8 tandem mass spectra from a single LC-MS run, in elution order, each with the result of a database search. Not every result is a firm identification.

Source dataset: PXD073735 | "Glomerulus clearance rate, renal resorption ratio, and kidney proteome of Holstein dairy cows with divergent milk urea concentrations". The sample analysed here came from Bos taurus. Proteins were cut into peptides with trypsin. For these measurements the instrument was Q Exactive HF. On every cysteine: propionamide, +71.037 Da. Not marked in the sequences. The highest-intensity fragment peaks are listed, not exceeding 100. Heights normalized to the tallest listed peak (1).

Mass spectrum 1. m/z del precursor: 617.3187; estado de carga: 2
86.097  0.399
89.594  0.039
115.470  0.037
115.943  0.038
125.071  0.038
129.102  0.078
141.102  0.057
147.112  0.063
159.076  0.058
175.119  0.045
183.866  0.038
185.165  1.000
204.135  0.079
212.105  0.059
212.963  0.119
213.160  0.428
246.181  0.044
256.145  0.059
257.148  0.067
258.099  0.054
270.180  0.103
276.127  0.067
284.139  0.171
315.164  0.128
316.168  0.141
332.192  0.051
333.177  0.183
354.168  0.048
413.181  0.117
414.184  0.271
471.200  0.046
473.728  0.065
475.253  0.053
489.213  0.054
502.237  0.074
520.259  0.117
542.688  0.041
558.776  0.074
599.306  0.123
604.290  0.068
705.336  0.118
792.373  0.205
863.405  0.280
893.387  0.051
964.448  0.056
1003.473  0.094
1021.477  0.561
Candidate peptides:
1. VLGTASTEE(+14.02)GQK - 85%
2. VLGTASTE(+14.02)EGQK - 5%
The doubt is over which residue is modified.
Peak assignments (best match):
- 86.097: imm(L/I)
- 129.102: y_1-H2O
- 147.112: y_1
- 159.076: internal-GT
- 185.165: a_2
- 213.160: b_2
- 270.180: b_3
- 315.164: y_3-NH3
- 332.192: y_3
- 473.728: y_9-H2O^2
- 475.253: y_4
- 502.237: y_10-H2O^2
- 558.776: y_11-H2O^2
- 604.290: y_5
- 705.336: y_6
- 792.373: y_7
- 863.405: y_8
- 964.448: y_9
- 1003.473: y_10-H2O
- 1021.477: y_10

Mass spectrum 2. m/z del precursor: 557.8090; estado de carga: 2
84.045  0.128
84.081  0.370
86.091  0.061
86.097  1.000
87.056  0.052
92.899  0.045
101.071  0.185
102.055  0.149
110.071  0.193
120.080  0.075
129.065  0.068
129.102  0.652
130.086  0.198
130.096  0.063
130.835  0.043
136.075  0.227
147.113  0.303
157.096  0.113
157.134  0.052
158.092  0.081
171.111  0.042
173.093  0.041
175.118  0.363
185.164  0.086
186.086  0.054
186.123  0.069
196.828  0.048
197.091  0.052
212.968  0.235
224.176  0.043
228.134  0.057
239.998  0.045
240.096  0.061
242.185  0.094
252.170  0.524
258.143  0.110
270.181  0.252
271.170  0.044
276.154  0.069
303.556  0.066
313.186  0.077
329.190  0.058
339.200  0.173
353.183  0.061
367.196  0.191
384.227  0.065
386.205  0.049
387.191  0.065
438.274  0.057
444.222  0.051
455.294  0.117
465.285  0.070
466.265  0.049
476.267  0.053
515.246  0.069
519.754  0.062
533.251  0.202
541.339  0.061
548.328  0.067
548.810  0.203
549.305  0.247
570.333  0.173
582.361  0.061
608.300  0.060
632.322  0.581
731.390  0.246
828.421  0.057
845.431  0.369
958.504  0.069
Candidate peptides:
1. (+27.99)-KLNVVEQEK - 80%
2. K(+27.99)LNVVEQEK - 10%
The doubt is over which residue is modified.
Peak assignments (best match):
- 84.045: imm(E-H2O)
- 84.081: imm(K-NH3)
- 86.097: imm(L/I)
- 87.056: imm(N)
- 101.071: imm(Q)
- 102.055: imm(E)
- 129.102: a_1
- 130.086: y_1-NH3
- 147.113: y_1
- 157.096: b_1
- 228.134: internal-LN
- 242.185: a_2
- 252.170: b_2-H2O
- 258.143: y_2-H2O
- 270.181: b_2
- 276.154: y_2
- 313.186: internal-NVV
- 367.196: b_3-NH3
- 384.227: b_3
- 386.205: y_3-H2O
- 387.191: y_3-NH3
- 465.285: b_4-H2O
- 466.265: b_4-NH3
- 515.246: y_4-H2O
- 533.251: y_4
- 548.810: p-H2O^2
- 582.361: b_5
- 632.322: y_5
- 731.390: y_6
- 828.421: y_7-NH3
- 845.431: y_7
- 958.504: y_8

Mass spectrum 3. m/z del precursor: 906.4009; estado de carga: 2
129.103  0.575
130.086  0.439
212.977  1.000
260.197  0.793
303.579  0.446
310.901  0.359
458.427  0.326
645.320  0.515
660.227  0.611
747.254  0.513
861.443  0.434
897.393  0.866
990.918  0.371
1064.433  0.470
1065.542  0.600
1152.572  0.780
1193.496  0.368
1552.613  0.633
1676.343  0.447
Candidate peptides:
1. (+27.99)-YDTDHSGFIETEELK - 85%
Peak assignments:
- 129.103: y_1-H2O
- 130.086: y_1-NH3
- 260.197: y_2
- 645.320: y_11^2
- 660.227: b_5
- 747.254: b_6
- 861.443: y_7
- 897.393: p-H2O^2
- 1064.433: b_9
- 1065.542: y_9
- 1152.572: y_10
- 1193.496: b_10
- 1552.613: b_13

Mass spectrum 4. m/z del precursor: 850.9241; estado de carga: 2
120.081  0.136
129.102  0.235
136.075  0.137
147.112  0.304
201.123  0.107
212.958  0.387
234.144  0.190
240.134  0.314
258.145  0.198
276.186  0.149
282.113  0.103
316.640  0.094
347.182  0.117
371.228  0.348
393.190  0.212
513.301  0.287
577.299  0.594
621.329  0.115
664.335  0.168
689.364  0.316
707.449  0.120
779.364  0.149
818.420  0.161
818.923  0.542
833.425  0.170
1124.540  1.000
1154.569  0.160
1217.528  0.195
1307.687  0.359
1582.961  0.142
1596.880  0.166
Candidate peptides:
1. GSLLIDSSTIDPM(+15.99)VSK plus a sodium ion in place of a proton (+21.982 Da), site not determined - 40%
Peak assignments:
- 129.102: y_1-H2O
- 147.112: y_1
- 201.123: internal-SL
- 234.144: y_2
- 240.134: b_3-H2O
- 258.145: b_3
- 371.228: b_4
- 513.301: y_5-CH4SO
- 577.299: y_5
- 818.923: p-CH4SO^2
- 1124.540: b_11
- 1217.528: y_11

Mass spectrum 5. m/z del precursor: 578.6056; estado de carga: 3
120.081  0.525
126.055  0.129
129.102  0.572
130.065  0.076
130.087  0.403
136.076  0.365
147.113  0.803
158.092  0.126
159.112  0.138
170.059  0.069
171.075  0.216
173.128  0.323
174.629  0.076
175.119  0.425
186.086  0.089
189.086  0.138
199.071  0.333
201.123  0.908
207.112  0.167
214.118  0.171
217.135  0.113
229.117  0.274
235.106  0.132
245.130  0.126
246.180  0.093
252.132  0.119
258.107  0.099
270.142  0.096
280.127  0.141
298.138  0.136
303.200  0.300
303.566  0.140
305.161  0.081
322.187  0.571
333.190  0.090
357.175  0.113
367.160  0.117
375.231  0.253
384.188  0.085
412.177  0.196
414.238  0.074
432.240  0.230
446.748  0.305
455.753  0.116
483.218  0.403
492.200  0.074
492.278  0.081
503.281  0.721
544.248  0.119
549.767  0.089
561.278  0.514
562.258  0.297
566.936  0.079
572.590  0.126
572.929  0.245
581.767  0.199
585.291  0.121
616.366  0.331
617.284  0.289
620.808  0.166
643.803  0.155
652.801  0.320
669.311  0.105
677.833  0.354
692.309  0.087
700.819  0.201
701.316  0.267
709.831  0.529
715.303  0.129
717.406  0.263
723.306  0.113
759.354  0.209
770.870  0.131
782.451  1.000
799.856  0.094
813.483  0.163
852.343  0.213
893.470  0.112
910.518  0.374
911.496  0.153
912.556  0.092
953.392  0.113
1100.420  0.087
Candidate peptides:
1. ESVNAAFEM(+15.99)TLAEGVK with a sodium ion in place of a proton (+21.982 Da); the site is not settled - 90%
Peak assignments:
- 120.081: imm(F)
- 129.102: y_1-H2O
- 130.087: y_1-NH3
- 147.113: y_1
- 189.086: a_2
- 199.071: b_2-H2O
- 246.180: y_2
- 258.107: internal-AEG
- 298.138: b_3-H2O
- 303.200: y_3
- 357.175: internal-AEGV
- 412.177: b_4-H2O
- 414.238: y_4-H2O
- 432.240: y_4
- 483.218: b_5-H2O
- 503.281: y_5
- 549.767: y_10-CH4SO^2
- 572.590: p-H2O^3
- 572.929: p-NH3^3
- 581.767: y_10^2
- 585.291: y_11-CH4SO^2
- 616.366: y_6
- 617.284: y_11^2
- 620.808: y_12-CH4SO^2
- 643.803: y_12-H2O^2
- 652.801: y_12^2
- 677.833: y_13-CH4SO^2
- 700.819: y_13-H2O^2
- 701.316: b_7-H2O
- 709.831: y_13^2
- 717.406: y_7
- 759.354: y_14^2
- 852.343: b_8-H2O
- 953.392: b_9-CH4SO
- 1100.420: b_10-H2O

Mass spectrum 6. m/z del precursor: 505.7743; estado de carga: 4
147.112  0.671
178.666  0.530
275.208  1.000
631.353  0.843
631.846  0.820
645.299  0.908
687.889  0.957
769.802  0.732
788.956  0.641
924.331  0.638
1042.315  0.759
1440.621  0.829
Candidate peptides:
1. M(+15.99)AGAQGLLCLLSDRIDKK at M+1 - 60%
Peak assignments:
- 147.112: y_1
- 275.208: y_2
- 631.353: y_10^2
- 645.299: b_7
- 687.889: y_11^2

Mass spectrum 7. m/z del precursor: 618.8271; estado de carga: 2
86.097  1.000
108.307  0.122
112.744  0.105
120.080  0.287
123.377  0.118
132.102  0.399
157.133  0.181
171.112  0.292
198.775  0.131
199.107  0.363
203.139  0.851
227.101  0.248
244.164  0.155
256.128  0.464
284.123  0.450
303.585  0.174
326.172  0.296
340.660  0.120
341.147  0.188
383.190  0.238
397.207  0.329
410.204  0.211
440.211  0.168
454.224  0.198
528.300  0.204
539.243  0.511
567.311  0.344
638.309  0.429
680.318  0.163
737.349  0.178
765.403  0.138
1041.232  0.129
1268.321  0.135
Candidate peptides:
1. (+27.99)-GLGPGEVAPEVAL - 90%
Peak assignments:
- 86.097: imm(L/I)
- 132.102: y_1
- 171.112: a_2
- 199.107: b_2
- 203.139: y_2
- 227.101: internal-PE
- 256.128: b_3
- 284.123: internal-PGE
- 326.172: internal-PEV
- 341.147: internal-GPGE
- 383.190: internal-PGEV
- 397.207: internal-EVAP
- 410.204: b_5
- 528.300: y_5
- 539.243: b_6
- 638.309: b_7

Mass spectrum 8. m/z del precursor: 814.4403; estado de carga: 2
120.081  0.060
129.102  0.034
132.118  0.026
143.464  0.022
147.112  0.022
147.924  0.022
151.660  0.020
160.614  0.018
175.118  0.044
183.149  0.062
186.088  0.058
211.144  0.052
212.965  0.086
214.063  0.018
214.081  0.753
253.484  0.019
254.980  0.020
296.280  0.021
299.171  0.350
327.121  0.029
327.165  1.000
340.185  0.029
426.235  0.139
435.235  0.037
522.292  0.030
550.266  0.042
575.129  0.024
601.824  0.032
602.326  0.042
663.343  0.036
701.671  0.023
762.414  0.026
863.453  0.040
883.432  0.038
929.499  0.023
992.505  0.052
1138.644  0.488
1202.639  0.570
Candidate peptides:
1. (+27.99)-GQLVPLETVLDM(+15.99)LR - 90%
Peak assignments:
- 175.118: y_1
- 183.149: internal-PL-CO
- 186.088: a_2
- 211.144: internal-PL
- 214.081: b_2
- 299.171: a_3
- 327.165: b_3
- 340.185: internal-PLE
- 426.235: b_4
- 435.235: y_3
- 550.266: y_4
- 601.824: y_10^2
- 602.326: y_10^2 iso1
- 663.343: y_5
- 762.414: y_6
- 992.505: y_8
- 1138.644: y_10-CH4SO
- 1202.639: y_10